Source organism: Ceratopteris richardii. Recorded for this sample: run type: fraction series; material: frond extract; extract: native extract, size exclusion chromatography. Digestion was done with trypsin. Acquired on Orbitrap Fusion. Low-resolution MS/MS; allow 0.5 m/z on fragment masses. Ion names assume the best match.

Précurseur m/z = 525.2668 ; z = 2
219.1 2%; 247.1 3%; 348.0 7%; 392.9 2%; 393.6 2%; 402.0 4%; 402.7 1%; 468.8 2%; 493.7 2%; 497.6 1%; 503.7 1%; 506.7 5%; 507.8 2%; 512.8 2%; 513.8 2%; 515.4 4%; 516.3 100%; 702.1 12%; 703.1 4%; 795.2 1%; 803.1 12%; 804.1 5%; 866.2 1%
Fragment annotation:
702.1,y7+
803.1,y8+ +T
402.0,y8++
247.1,b2+ +VF
348.0,b3+ +T
219.1,a2+
516.3,precursor-H2O++
703.1,y7+ isotope
804.1,y8+ isotope
Match: VFTPDGNATK (0.60); or other (0.40)
Measured neutral mass: 1048.519 Da